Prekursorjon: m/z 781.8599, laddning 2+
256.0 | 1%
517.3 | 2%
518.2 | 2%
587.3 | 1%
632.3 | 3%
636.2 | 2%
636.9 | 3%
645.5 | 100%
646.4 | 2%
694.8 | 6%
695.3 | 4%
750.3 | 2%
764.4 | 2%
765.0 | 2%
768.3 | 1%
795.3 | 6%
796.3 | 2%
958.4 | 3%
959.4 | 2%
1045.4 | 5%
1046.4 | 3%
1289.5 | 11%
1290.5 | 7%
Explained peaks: 517.3 = y4; 632.3 = y5 +D; 795.3 = y6 +Y; 958.4 = y7 +Y; 1045.4 = y8 +S; 1289.5 = y10 +PF; 645.5 = y10^2+; 694.8 = y11^2+ +V; 768.3 = b7; 1046.4 = b9 +YD; 636.2 = y10-18^2+; 587.3 = b6-18; 750.3 = b7-18; 796.3 = y6 M+1; 959.4 = y7 M+1; 1290.5 = y10 M+1
Ranking:
1) SSVPFSYYDNQQK, very high, 99%
Modifications: none | Calculated mass: 1561.7049 Da | Precursor mass error: +0.2 ppm | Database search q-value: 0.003 | Neutral mass: 1561.705 Da | Peptide ends: one end was not made by the enzyme | Order not shown by the fragments: P4-F5, N10-K13

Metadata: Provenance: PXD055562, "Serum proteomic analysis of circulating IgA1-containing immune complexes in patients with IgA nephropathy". The sample was digested using trypsin. The experiment used LTQ Orbitrap Velos as its mass spectrometer. Low-resolution MS/MS; allow 0.5 m/z on fragment masses.